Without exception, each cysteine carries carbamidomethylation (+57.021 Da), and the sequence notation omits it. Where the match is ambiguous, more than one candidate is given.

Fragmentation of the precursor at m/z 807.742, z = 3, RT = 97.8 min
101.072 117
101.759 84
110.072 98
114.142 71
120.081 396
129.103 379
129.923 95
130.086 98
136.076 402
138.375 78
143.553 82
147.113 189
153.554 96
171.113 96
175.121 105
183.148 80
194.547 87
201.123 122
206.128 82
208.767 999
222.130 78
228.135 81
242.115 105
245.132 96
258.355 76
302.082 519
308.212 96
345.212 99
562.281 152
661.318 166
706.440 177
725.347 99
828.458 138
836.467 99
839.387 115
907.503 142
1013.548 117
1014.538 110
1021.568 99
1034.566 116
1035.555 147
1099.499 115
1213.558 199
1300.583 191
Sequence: GKYNLLFALTSGGPYNYEGTQK
Match probability: 0.90
Mods: none; Elemental formula: C111H165N27O34; Theoretical neutral mass: 2420.2012 Da; Matched intensity: 38%; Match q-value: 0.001; Precursor neutral mass: 2420.204 Da; Residues whose order the peaks leave open: G1-F7, L9-T10, P14-Y15, E18-Q21
Peak annotations: 101.072: Imm-Q, 120.081: Imm-F, 129.103: y1-H2O, 130.086: y1-NH3, 136.076: Imm-Y, 147.113: y1, 562.281: y5, 725.347: y6, 836.467: b7, 839.387: y7, 907.503: b8, 1099.499: y9, 1213.558: y11, 1300.583: y12

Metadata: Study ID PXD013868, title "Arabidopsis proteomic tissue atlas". The sample originates from Arabidopsis thaliana. The sample: strain: Columbia-0; genotype: wild type. Protease used: trypsin. Mass spectrometer Q Exactive HF, fragmentation HCD.